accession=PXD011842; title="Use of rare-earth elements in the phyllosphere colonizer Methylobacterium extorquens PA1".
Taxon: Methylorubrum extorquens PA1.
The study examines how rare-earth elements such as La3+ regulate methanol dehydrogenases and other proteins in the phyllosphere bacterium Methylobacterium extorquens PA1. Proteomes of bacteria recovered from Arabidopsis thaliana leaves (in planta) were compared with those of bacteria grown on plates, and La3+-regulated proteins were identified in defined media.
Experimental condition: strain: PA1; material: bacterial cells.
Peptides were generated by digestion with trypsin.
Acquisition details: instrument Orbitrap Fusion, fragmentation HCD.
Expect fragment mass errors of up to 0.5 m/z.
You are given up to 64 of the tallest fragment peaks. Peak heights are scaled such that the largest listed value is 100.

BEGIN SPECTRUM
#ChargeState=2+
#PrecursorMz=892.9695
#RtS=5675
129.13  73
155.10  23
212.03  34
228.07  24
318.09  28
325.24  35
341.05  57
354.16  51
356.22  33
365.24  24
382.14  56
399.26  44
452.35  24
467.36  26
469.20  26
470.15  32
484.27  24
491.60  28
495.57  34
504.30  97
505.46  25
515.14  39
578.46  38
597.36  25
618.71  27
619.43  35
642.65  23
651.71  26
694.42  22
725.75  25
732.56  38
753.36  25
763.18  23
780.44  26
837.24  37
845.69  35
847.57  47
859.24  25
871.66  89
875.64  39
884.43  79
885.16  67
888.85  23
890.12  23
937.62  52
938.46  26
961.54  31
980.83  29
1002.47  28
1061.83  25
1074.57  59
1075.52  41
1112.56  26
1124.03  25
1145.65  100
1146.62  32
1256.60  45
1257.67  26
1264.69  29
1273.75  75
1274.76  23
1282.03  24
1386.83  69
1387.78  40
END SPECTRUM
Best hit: K[Carbamyl]NIIQALNDLDWGNK (0.75) / [Carbamyl]-KNIIQALNDLDWGNK (0.05)
Protein match: CoA ester lyase (mclA, P71503); Protein positions: 57-71; Observed mass: 1783.924 Da
Fragment ions (best match):
y(1)-H2O: 129.13
y(3): 318.09
b(3): 399.26
b(8)^2: 470.15
y(4): 504.30
y(4) M+1: 505.46
y(5): 619.43
b(6)-NH3: 694.42
y(6): 732.56
b(13)^2: 763.18
y(7): 847.57
parent-H2O^2: 884.43
y(8): 961.54
y(9): 1074.57
y(9) M+1: 1075.52
y(10): 1145.65
y(10) M+1: 1146.62
b(11)-NH3: 1264.69
y(11): 1273.75
y(11) M+1: 1274.76
b(11): 1282.03
y(12): 1386.83
y(12) M+1: 1387.78